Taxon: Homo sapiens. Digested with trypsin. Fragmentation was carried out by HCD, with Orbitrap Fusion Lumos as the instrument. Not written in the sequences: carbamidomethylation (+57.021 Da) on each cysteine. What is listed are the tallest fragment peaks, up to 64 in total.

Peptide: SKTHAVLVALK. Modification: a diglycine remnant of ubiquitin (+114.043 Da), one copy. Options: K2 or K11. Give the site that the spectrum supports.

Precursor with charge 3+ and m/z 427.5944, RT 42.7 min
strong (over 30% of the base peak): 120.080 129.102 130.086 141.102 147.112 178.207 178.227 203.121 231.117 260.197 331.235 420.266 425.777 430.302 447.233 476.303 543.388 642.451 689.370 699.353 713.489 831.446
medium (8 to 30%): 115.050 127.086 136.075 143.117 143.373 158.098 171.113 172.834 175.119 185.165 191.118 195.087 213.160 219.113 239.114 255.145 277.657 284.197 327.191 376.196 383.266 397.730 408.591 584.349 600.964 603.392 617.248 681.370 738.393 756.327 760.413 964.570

The modification is located at K2, i.e. SK[GG]THAVLVALK. For y_1 at 147.112, y_2 at 260.197 and y_5 at 543.388, K2 gives a match and placement on K11 gives none.

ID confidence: 99%
Interpreted peaks:
y_1-18: 129.10
y_1: 147.11
y_5: 543.39
y_2: 260.20
y_3: 331.24
y_1-17: 130.09
y_4: 430.30
y_9^2: 476.30
y_7: 713.49
y_6: 642.45
y_8^2: 425.78
int. AVL: 284.20
int. AVLV: 383.27
b_6: 738.39